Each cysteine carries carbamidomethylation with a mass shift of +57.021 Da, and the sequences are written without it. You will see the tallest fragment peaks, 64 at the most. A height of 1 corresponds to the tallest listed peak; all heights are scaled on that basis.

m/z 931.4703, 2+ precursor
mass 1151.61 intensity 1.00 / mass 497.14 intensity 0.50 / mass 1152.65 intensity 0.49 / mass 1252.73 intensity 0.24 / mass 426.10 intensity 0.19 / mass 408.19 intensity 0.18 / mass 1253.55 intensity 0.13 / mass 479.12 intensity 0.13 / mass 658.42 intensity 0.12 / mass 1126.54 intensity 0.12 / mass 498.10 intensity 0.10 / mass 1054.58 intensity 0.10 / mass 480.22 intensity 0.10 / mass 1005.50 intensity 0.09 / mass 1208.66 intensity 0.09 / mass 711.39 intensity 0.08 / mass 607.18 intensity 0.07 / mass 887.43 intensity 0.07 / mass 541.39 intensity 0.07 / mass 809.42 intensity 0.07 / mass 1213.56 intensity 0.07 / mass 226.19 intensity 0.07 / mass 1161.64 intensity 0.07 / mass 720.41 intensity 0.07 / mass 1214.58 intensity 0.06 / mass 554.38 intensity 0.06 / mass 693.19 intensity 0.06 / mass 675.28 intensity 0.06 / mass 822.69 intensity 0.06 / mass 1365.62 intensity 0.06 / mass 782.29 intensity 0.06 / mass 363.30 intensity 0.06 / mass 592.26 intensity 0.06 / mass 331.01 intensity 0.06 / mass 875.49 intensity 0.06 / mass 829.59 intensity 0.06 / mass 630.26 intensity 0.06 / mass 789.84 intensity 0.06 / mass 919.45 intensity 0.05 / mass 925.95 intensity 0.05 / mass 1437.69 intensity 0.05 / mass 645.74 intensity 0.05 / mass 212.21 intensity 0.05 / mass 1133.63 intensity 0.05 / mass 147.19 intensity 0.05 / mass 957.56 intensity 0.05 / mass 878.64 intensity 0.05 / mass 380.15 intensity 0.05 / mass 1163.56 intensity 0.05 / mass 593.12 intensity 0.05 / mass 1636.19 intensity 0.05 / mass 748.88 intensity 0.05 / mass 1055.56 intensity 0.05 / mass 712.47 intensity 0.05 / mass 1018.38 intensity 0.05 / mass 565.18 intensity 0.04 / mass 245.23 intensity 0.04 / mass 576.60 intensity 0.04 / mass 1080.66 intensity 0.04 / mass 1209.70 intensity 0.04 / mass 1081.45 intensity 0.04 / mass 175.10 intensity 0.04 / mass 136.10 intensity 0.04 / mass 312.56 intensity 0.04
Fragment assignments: 147.19 = y1 | 658.42 = y5 | 957.56 = y8 | 1054.58 = y9 | 1151.61 = y10 | 1252.73 = y11 | 1365.62 = y12 | 426.10 = b4 | 497.14 = b5 | 711.39 = b7 | 1133.63 = y10-H2O | 408.19 = b4-H2O | 479.12 = b5-H2O | 592.26 = b6-H2O | 693.19 = b7-H2O | 887.43 = b9-H2O | 498.10 = b5 13C | 712.47 = b7 13C | 1055.56 = y9 13C | 1152.65 = y10 13C | 1253.55 = y11 13C
Top hit: (+42.01)-DGPNALTPPPTTPEWVK 55%
Precursor neutral mass: 1860.926 Da

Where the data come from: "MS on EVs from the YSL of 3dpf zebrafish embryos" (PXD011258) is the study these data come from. Species of origin: Danio rerio. The sample: material: extracellular vesicles. Protease for the digest: trypsin. These are HCD spectra acquired on LTQ Orbitrap. Expect fragment mass errors of up to 0.5 m/z.